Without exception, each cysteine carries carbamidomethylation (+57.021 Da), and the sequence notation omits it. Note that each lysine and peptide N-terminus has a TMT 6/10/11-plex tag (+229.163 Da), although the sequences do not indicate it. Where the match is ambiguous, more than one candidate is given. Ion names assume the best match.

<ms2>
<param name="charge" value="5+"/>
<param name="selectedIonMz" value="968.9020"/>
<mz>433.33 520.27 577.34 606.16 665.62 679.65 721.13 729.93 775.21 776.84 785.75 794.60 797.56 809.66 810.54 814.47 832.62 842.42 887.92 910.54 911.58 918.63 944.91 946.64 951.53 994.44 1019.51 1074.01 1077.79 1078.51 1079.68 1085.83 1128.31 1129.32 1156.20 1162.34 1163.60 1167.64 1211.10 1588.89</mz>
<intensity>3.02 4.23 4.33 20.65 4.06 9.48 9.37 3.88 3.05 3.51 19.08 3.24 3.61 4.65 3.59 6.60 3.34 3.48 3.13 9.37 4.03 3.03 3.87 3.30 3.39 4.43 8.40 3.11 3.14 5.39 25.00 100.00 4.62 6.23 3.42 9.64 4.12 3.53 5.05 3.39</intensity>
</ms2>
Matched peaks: none made
Rank 1: unknown

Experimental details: Sample organism: Saccharomyces cerevisiae. Yeast proteome changes during the heat shock response were quantified with TMT 2-plex labelling to assess the precision of peptide-level quantitation using multinotch MS3. Each labelled mix combines two conditions, was fractionated by basic-pH reversed-phase chromatography, and was analysed as a series of fractions; three such experiments were run. Sample details: run type: fraction series; method: TMT 2-plex, multinotch SPS-MS3, Orbitrap Fusion; fraction: super-fraction 11. MS2 resolution: low (0.5 m/z tolerance).